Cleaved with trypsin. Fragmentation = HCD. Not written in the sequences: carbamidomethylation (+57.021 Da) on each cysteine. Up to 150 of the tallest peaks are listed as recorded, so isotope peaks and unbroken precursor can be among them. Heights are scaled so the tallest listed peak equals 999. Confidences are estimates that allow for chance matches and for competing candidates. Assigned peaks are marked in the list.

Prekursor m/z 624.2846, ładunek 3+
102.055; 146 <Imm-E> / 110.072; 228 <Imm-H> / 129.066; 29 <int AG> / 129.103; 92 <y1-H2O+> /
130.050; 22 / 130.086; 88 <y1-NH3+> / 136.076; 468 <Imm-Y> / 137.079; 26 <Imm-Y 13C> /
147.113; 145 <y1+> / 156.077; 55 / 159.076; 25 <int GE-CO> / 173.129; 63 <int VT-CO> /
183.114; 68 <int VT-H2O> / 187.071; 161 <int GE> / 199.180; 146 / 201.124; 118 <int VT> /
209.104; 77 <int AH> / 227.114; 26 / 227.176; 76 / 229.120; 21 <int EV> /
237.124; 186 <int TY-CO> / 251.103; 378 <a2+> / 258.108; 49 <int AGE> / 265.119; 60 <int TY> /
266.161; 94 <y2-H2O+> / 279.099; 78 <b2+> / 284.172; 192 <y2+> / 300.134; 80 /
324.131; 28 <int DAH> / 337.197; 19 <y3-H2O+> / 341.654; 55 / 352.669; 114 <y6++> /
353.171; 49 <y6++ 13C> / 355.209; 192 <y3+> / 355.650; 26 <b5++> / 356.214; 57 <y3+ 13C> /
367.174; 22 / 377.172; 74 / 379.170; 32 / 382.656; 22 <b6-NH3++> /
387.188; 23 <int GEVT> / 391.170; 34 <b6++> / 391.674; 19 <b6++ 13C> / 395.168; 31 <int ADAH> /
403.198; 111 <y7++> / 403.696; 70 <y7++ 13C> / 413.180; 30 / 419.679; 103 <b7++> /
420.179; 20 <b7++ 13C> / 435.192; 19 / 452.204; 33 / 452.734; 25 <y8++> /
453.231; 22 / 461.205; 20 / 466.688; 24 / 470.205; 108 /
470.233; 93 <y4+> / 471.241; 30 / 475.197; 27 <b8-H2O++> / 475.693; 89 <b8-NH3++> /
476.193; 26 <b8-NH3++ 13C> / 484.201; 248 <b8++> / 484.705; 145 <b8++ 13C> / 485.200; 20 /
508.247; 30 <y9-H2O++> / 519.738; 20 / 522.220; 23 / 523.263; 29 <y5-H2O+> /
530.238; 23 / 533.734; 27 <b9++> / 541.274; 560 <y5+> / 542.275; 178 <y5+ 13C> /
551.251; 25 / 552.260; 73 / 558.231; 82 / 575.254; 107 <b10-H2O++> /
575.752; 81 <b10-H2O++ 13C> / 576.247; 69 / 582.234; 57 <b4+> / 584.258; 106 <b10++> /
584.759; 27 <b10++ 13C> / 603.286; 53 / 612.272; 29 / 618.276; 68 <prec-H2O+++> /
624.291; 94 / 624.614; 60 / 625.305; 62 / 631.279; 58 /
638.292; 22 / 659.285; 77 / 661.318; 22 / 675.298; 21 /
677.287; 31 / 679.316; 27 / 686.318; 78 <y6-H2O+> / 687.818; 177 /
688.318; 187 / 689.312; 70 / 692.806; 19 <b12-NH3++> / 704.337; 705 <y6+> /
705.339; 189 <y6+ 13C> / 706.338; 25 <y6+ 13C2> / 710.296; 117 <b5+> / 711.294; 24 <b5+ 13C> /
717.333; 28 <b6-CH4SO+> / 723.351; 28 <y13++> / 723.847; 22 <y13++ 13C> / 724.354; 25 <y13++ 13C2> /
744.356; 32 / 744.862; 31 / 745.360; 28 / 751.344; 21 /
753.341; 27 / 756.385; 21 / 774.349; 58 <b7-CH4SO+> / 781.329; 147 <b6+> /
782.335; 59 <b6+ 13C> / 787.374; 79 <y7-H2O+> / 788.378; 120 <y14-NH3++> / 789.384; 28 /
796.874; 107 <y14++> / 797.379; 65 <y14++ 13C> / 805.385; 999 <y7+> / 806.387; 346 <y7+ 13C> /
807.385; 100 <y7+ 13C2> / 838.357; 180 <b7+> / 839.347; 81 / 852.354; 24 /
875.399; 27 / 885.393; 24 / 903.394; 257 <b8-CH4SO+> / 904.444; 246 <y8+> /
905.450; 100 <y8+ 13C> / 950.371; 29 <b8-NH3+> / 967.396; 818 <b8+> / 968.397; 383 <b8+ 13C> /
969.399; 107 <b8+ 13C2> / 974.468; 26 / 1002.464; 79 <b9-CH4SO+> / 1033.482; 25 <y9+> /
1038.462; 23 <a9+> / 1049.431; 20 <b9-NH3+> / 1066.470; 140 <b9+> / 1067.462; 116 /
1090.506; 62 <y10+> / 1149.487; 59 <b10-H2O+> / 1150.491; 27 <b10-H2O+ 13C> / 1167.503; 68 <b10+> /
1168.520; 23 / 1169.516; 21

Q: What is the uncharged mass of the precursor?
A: 1869.832 Da. Working: subtract the proton mass 1.00728 from the m/z, then multiply by 3.

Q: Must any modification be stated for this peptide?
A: Modified: yes (oxidation on M3).

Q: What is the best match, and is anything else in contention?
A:
1) DYM(+15.99)RQAGEVTYADAHK - confident

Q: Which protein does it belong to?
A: Serine/arginine-rich splicing factor 4 (SRSF4, Q08170), residues 122 to 137.

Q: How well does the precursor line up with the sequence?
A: Calc. m/z 624.2845, error +0.2 ppm.